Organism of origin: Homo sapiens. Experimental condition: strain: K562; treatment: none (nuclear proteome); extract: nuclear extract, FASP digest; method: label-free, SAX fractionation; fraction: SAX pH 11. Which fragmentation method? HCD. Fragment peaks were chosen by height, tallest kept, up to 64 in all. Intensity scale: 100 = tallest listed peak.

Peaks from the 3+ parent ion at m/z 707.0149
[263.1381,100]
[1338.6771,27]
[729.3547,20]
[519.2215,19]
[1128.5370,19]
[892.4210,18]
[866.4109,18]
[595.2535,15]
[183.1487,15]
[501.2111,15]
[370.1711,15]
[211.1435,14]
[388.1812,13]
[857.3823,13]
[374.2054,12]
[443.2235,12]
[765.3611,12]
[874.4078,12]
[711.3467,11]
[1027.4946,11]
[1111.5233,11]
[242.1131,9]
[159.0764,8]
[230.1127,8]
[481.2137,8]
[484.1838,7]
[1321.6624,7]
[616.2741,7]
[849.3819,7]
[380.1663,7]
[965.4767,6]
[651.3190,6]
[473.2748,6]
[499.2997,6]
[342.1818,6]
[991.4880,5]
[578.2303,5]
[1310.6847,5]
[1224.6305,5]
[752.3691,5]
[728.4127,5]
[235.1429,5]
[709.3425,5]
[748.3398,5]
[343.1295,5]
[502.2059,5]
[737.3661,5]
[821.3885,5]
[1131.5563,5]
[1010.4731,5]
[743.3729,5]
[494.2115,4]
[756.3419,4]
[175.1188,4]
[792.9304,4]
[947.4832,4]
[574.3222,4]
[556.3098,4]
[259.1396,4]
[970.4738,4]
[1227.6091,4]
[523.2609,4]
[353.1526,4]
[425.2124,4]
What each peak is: b2 159.0764 | int PI-CO 183.1487 | int PI 211.1435 | int TQ 230.1127 | b3-H2O 242.1131 | y2 263.1381 | int MPI 342.1818 | int TNH 353.1526 | b4-H2O 370.1711 | int PIY 374.2054 | int NHQ 380.1663 | b4 388.1812 | int PIYV 473.2748 | int TNHQ 481.2137 | int NHQN 494.2115 | b5-H2O 501.2111 | b5 519.2215 | int PIYVT 574.3222 | b6 616.2741 | b7-H2O 711.3467 | b7 729.3547 | y13-H2O++ 743.3729 | y13++ 752.3691 | y6 756.3419 | y7 857.3823 | b8-H2O 874.4078 | b8 892.4210 | y8 970.4738 | b9 991.4880 | y9-NH3 1010.4731 | y9 1027.4946 | y10-NH3 1111.5233 | y10 1128.5370 | b11-H2O 1131.5563 | y11 1227.6091
First choice: TGTQMPIYVTGITNHQNPF
Certainty: very high
Modifications: none; Molecular formula: C94H143N25O29S; Calculated mass: 2118.0204 Da; Bond coverage: 12 of 18; Taxon: Homo sapiens; Order taken from the database: T1-G2, T3-Q4, N14-N17, P18-F19